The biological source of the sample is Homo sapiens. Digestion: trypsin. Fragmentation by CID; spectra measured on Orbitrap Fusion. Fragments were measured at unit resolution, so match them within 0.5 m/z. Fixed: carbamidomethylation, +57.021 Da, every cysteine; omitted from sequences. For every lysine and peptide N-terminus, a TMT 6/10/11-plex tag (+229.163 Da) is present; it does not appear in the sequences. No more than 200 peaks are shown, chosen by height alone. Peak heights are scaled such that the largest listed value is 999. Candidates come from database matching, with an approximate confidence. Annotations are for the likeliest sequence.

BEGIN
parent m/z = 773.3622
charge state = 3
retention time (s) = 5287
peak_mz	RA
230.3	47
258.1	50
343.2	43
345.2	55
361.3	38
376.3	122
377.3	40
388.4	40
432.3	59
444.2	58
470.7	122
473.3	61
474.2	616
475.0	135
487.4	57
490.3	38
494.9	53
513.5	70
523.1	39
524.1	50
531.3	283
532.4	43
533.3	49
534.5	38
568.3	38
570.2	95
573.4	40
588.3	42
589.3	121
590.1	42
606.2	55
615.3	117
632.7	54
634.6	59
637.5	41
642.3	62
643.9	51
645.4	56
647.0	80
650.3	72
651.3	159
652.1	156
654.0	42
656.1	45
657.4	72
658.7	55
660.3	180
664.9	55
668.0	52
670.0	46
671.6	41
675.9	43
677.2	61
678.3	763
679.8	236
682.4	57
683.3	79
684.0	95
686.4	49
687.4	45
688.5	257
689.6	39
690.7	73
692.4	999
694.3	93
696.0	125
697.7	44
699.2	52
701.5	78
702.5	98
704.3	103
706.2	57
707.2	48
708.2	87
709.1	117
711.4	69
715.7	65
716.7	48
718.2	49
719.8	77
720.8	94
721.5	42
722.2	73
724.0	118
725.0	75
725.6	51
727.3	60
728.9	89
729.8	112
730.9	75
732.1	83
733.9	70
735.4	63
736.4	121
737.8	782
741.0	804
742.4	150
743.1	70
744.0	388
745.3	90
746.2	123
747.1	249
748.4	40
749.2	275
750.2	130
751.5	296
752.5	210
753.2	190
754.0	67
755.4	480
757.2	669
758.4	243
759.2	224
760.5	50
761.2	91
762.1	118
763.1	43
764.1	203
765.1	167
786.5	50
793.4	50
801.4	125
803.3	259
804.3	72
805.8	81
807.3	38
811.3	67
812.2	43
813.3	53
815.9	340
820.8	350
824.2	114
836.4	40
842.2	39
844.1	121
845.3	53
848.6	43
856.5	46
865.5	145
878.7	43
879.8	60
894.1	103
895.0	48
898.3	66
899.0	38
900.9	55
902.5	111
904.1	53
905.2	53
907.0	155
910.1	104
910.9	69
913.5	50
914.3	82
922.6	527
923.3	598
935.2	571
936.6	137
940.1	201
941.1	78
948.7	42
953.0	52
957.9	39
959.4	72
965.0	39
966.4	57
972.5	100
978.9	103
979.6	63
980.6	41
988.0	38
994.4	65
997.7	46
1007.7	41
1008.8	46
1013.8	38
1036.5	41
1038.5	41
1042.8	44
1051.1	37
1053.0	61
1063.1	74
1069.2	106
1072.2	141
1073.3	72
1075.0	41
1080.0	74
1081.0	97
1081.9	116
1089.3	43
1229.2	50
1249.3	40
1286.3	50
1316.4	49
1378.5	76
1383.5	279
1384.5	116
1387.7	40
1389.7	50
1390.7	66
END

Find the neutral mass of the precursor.
Taking the proton mass 1.00728 off the m/z and then multiplying by 3 gives 2317.065 Da.

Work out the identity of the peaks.
474.2,y4
589.3,y5 +D
803.3,y7 +DV
470.7,y8(2+) +H
615.3,y10(2+) +CE
1383.5,y12 +PG
692.4,y12(2+)
820.8,y14(2+) +PC
531.3,b3 +TTV
678.3,b4 +F
1378.5,b10
815.9,b12(2+) +HD
865.5,b13(2+) +V
922.6,b14(2+) +D
660.3,b4-18
749.2,b11-18(2+)
475.0,y4 isotope
532.4,b3 isotope
590.1,y5 isotope
804.3,y7 isotope
1384.5,y12 isotope

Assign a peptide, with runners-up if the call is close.
TTVFPCPGCEHDVDLGER
Confidence: 99%

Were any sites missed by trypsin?
None.

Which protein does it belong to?
E3 ubiquitin-protein ligase TRIM36 (TRIM36, Q9NQ86), residues 110 to 127.

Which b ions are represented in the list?
b3, b4, b10, b12, b13 and b14.

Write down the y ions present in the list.
y4, y5, y7, y8, y10, y12 and y14.